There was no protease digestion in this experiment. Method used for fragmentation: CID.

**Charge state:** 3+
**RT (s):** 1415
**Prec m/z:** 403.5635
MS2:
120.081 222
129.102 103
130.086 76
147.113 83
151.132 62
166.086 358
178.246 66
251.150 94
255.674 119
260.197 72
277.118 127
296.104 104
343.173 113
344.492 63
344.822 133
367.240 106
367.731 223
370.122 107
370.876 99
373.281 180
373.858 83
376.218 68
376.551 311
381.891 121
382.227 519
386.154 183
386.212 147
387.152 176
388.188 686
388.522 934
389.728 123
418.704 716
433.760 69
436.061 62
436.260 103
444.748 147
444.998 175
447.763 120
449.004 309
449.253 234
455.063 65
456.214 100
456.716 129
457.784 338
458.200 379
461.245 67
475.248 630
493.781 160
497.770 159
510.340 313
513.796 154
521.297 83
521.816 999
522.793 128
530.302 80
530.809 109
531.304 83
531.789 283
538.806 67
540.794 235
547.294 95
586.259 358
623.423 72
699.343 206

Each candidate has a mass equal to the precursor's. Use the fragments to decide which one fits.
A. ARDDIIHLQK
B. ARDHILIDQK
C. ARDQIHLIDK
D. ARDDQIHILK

ARDDQIHILK, option D. The number of matched b and y ions is 5 for A, 4 for B, 4 for C and 14 for D.

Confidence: 0.99
Labelled peaks: y1 = 147.113; y2 = 260.197; y3 = 373.281; y4 = 510.340; y4^2 = 255.674; y5 = 623.423; y7^2 = 433.760; b3 = 343.173; b4 = 458.200; b5 = 586.259; b6 = 699.343; b7^2 = 418.704; b8^2 = 475.248; b9^2 = 531.789; y1-H2O = 129.102; y1-NH3 = 130.086; y6-NH3^2 = 367.731